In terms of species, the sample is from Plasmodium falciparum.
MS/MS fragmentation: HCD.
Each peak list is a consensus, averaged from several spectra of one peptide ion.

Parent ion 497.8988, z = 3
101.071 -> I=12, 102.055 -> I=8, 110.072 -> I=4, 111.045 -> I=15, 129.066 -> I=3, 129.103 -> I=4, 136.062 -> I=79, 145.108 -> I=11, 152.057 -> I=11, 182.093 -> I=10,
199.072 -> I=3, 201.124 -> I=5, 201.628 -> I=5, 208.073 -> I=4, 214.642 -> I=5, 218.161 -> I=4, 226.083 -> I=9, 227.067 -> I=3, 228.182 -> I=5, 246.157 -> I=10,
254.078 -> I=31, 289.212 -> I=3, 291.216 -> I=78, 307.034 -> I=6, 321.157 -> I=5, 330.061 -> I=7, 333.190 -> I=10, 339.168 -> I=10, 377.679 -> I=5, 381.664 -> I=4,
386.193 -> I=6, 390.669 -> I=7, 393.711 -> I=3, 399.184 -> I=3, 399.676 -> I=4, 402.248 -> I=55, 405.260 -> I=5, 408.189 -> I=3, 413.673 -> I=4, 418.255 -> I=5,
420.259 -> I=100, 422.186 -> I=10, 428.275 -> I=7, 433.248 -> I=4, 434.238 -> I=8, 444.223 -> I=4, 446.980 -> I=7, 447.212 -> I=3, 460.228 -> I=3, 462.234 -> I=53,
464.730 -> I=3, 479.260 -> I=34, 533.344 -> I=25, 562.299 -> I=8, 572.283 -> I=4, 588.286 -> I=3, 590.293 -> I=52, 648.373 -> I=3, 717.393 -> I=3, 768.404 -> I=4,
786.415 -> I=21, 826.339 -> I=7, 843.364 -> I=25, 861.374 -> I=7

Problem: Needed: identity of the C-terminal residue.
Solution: Lysine (K).

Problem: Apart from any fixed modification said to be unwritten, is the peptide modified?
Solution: Yes. What should be reported: an iTRAQ 4-plex tag on the N-terminus, phosphorylation on S6 and an iTRAQ 4-plex tag on K10.

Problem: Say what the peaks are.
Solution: 101.07 (immonium Q), 102.06 (immonium E), 145.11 (tag ion), 201.63 (y2-H2O++), 218.16 (a1+), 246.16 (b1+), 291.22 (y1+), 333.19 (b2+), 399.18 (y5-H2O++), 399.68 (y5-NH3++), 402.25 (y2-H2O+), 408.19 (y5++), 420.26 (y2+), 434.24 (a3+), 444.22 (b3-H2O+), 462.23 (b3+), 533.34 (y3+), 562.30 (a4+), 572.28 (b4-H2O+), 590.29 (b4+), 648.37 (y4+), 717.39 (y5-H3PO4+), 861.37 (b7-H3PO4+)

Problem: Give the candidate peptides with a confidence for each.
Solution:
  (itraq4)-TSEQSS(ph)DIEK(itraq4)	probable, 85%
  (itraq4)-TSEQS(ph)SDIEK(itraq4)	outside chance, 10%
The site of the modification is ambiguous.